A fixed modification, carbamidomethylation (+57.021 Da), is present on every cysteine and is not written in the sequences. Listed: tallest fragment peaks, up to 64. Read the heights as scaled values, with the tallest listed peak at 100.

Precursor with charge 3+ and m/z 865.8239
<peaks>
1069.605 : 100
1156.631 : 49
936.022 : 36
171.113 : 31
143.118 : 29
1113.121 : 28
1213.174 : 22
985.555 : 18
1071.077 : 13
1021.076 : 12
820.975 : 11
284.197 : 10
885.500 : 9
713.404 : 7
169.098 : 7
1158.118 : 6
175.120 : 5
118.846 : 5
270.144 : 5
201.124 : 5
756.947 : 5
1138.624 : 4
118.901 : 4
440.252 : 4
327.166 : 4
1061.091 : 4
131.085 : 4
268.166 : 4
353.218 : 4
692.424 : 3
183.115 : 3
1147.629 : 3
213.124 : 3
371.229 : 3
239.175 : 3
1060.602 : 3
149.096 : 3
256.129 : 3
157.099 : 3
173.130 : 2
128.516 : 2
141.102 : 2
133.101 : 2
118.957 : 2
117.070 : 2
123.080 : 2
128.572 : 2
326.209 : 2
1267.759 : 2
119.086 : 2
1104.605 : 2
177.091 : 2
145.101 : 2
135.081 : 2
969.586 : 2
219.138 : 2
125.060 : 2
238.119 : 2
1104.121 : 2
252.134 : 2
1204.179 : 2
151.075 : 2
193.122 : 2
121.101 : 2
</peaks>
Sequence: AVLSSPAVTEQEVAQVASAILSLRR
Est. probability: 0.99
Other candidates: nothing close
Mods: none | Monoisotopic mass: 2594.4392 Da | From protein: Laminin subunit beta-3 (LAMB3, Q13751) | Location: 636-660 | Precursor neutral mass: 2594.450 Da
Peak assignments: PA-28 internal 141.102, a2 143.118, PA internal 169.098, b2 171.113, LS-28 internal 173.130, y1 175.120, LS internal 201.124, SPA-18 internal 238.119, SPA internal 256.129, PAV internal 268.166, b3 284.197, b4-18 353.218, b4 371.229, b5-18 440.252, y13^2 692.424, y14^2 756.947, y15^2 820.975, y16^2 885.500, y17^2 936.022, y9-17 969.586, y18^2 985.555, y19^2 1021.076, y20-18^2 1060.602, y20-17^2 1061.091, y20^2 1069.605, y21-18^2 1104.121, y21-17^2 1104.605, y21^2 1113.121, y22-18^2 1147.629, y22^2 1156.631, y23-18^2 1204.179, y23^2 1213.174, y12-17 1267.759

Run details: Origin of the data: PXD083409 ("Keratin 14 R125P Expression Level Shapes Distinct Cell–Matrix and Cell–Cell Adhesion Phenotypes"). The biological material was derived from Homo sapiens. Sample details: material: integrin adhesion complexes from keratinocytes; time: 72 h culture; extract: DTBP-crosslinked integrin adhesion complex isolation, in-gel trypsin digestion. Protease for the digest: trypsin. Acquisition was done on Q Exactive HF.